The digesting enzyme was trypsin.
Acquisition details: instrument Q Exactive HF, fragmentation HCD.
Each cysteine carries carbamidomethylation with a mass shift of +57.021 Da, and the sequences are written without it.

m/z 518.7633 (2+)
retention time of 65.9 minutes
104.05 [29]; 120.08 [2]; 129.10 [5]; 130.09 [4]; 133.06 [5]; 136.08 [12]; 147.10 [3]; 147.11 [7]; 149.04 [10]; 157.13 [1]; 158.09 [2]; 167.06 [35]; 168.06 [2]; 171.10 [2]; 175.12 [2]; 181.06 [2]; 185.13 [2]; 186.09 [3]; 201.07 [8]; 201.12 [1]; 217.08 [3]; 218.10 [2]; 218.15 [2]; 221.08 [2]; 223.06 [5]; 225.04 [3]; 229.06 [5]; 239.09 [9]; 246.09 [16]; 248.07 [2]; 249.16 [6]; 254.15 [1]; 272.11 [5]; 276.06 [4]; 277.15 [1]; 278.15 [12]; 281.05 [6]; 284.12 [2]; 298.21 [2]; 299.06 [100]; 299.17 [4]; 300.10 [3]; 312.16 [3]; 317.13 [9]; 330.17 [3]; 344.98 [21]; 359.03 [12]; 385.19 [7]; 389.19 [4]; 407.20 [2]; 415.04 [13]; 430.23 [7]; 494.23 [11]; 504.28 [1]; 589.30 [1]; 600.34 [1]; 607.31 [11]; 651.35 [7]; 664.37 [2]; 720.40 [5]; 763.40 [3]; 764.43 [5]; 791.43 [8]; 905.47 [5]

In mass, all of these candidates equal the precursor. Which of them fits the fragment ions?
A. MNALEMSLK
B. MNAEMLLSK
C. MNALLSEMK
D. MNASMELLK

Candidate C, MNALLSEMK.

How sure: confident, 99%
What each peak is: 104.05 -> Imm-M; 129.10 -> y1-H2O; 130.09 -> y1-NH3; 147.11 -> y1; 218.10 -> a2; 229.06 -> b2-NH3; 246.09 -> b2; 278.15 -> y2; 298.21 -> int(ALL); 299.17 -> int(NAL); 300.10 -> b3-NH3; 312.16 -> int(LSE-H2O); 317.13 -> b3; 330.17 -> int(LSE); 389.19 -> y3-H2O; 407.20 -> y3; 494.23 -> y4; 589.30 -> y5-H2O; 607.31 -> y5; 720.40 -> y6; 791.43 -> y7; 905.47 -> y8